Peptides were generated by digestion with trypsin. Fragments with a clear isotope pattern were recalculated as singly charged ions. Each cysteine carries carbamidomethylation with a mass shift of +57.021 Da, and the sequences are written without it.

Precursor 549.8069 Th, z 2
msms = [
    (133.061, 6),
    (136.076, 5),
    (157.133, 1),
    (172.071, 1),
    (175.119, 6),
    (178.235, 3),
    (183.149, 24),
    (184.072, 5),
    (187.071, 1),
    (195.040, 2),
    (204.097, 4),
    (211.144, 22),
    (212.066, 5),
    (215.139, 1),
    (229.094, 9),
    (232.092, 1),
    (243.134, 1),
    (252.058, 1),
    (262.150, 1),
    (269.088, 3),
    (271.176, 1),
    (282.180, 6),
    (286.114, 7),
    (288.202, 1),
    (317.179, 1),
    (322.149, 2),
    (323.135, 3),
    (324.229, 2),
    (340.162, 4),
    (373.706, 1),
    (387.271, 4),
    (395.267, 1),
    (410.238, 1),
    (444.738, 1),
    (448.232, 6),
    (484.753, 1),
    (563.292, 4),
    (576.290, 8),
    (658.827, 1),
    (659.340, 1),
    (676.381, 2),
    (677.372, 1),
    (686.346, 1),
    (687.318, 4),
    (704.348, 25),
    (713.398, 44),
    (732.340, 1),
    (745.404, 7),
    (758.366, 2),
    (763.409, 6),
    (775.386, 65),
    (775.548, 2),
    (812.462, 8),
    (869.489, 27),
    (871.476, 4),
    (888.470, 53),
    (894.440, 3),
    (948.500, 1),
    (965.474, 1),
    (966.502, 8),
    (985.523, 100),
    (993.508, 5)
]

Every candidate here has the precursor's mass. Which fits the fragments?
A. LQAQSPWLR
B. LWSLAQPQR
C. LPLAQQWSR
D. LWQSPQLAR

Pick C, LPLAQQWSR.

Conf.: 99%
Identified fragments: 175.119 is y1 | 183.149 is a2 | 211.144 is b2 | 262.150 is y2 | 282.180 is internal PLA | 324.229 is b3 | 395.267 is b4 | 410.238 is internal PLAQ | 444.738 is y7²⁺ | 448.232 is y3 | 484.753 is y8-NH3²⁺ | 576.290 is y4 | 687.318 is y5-NH3 | 704.348 is y5 | 758.366 is y6-NH3 | 775.386 is y6 | 888.470 is y7 | 985.523 is y8